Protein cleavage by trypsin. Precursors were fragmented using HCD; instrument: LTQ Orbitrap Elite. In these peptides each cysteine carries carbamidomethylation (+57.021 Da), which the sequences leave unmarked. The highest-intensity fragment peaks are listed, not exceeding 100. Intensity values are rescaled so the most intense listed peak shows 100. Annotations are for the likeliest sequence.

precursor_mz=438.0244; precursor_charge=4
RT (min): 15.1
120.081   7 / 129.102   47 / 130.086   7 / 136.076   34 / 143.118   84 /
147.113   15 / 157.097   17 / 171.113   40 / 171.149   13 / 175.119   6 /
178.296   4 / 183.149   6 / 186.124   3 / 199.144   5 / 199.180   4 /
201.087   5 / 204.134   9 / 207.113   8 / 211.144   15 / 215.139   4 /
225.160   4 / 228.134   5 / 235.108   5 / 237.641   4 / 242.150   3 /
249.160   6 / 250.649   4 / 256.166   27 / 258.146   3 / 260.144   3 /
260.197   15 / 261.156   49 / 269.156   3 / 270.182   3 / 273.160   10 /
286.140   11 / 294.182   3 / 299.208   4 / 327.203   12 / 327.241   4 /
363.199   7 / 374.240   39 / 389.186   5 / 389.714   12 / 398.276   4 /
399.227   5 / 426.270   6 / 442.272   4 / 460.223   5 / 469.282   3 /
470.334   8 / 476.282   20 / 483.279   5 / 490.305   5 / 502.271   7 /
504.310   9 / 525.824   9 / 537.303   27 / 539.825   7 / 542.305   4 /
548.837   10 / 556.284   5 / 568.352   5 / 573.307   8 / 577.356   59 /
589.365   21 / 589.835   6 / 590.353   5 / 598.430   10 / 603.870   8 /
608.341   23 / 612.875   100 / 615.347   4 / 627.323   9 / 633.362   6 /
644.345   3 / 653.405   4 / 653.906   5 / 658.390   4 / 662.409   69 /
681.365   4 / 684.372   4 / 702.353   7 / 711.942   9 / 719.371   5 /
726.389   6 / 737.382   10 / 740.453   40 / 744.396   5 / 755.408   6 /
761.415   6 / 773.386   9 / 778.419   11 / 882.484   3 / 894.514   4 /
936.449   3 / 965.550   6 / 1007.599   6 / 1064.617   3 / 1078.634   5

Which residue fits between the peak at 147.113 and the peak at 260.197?
The interval measures 113.084 and matches leucine or isoleucine (L/I), residue mass 113.084.

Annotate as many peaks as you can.
147.113 y1 | 260.197 y2 | 470.334 y4 | 598.430 y5 | 577.356 y11++ | 612.875 y12++ | 662.409 y13++ | 711.942 y14++ | 740.453 y15++ | 171.113 b2 | 270.182 b3 | 327.203 b4 | 426.270 b5 | 129.102 y1-H2O | 130.086 y1-NH3 | 568.352 y11-H2O++ | 603.870 y12-H2O++ | 143.118 a2 | 299.208 a4 | 398.276 a5 | 157.097 internal VG | 171.149 internal VV-CO | 183.149 internal PI-CO | 199.144 internal VV | 211.144 internal PI | 228.134 internal VAG | 256.166 internal VVG

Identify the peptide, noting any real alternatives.
AVVGVVAGGGRIDKPILK - 99%
Probable second peptide in the scan: MKEIAEAYLGGK/3 at m/z 437.23, with 204.134 y2 | 260.144 b2 | 261.156 y3 | 374.240 y4 | 389.186 b3 | 502.271 b4 | 537.303 y5 | 573.307 b5 | 608.341 y6 | 702.353 b6 | 737.382 y7 | 773.386 b7 | 936.449 b8